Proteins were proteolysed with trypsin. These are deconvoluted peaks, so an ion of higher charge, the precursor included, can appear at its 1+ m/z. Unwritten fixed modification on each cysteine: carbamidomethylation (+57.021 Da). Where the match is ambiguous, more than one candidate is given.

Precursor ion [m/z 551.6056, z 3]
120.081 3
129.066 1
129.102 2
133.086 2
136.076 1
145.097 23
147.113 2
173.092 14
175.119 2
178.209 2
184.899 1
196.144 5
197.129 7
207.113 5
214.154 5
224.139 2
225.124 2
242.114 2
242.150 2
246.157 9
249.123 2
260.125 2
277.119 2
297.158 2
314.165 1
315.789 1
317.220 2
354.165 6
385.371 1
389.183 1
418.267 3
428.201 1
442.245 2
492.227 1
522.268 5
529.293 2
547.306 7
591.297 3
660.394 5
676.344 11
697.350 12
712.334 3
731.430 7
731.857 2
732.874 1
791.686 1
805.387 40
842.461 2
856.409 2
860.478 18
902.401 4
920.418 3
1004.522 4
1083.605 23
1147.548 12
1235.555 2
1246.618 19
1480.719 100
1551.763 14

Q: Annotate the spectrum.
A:
y(1)	175.12
y(2)	246.16
y(4)	522.27
y(7)	805.39
y(8)	920.42
y(10)	1147.55
y(11)	1246.62
y(12)(2+)	697.35
y(13)	1480.72
y(14)	1551.76
b(2)	173.09
b(3)	260.13
y(8)-H2O	902.40
y(13)-H2O(2+)	731.86
b(3)-H2O	242.11
b(4)-H2O	389.18
a(2)	145.10
internal EF-CO	249.12
internal EF	277.12
immonium F	120.08

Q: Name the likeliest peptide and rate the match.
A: TASFVARN[Deamidated]GPEFEAR
P(correct): 95%